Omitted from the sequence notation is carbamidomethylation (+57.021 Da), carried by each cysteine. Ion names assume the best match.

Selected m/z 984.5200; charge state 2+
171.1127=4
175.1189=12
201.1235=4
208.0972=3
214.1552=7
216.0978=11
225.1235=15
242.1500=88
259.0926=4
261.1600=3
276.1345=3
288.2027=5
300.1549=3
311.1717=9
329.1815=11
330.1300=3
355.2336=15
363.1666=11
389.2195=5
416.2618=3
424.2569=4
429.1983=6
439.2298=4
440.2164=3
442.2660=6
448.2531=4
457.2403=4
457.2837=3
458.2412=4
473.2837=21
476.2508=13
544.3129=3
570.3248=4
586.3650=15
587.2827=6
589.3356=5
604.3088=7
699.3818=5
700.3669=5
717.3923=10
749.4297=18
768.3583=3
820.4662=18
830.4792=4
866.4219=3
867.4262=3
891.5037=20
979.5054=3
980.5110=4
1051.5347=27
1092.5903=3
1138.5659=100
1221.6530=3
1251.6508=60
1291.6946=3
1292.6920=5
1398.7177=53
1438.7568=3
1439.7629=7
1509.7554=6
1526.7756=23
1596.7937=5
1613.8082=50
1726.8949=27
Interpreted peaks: 175.12 -> y1 +R; 288.20 -> y2 +I; 416.26 -> y3 +Q; 473.28 -> y4 +G; 586.37 -> y5 +L; 749.43 -> y6 +Y; 820.47 -> y7 +A; 891.50 -> y8 +A; 1051.53 -> y9 +C; 1138.57 -> y10 +S; 1251.65 -> y11 +I; 1398.72 -> y12 +F; 1526.78 -> y13 +Q; 1613.81 -> y14 +S; 1726.89 -> y15 +I; 242.15 -> b2 +IQ; 355.23 -> b3 +I; 442.27 -> b4 +S; 570.32 -> b5 +Q; 717.39 -> b6 +F; 830.48 -> b7 +I; 1509.76 -> y13-17; 1596.79 -> y14-17; 225.12 -> b2-17; 424.26 -> b4-18; 699.38 -> b6-18; 700.37 -> b6-17; 214.16 -> a2; 201.12 -> internal IS; 216.10 -> internal SQ; 261.16 -> internal FI; 276.13 -> internal QF; 311.17 -> internal QIS-18; 329.18 -> internal QIS; 363.17 -> internal SQF; 389.22 -> internal QFI; 457.24 -> internal QISQ; 476.25 -> internal ISQF
Leading candidate: IQISQFISCAAYLGQIR [near certain, 99%]
Mods: only the fixed ones
Elemental formula: C88H142N24O25S
Calculated mass: 1967.0299 Da
Share of listed intensity explained: 87%
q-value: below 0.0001
Measured neutral mass: 1967.025 Da
Likely co-fragmented peptide: VAEEVFAQILVNETEFK/2 at m/z 983.52, with 171.11 -> b2; 300.15 -> b3; 429.20 -> b4; 866.42 -> y7; 979.51 -> y8; 1092.59 -> y9; 1291.69 -> y11; 1438.76 -> y12

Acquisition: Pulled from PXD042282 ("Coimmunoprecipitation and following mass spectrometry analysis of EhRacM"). The sample is from Entamoeba histolytica HM-1:IMSS. Experimental condition: strain: HM-1:IMSS; material: trophozoites; genotype: HA-EhRacM overexpression; treatment: DSP crosslinking; medium: BIS medium; extract: anti-HA co-immunoprecipitation eluate. Enzyme: trypsin. The measurements were made on Orbitrap Fusion Lumos.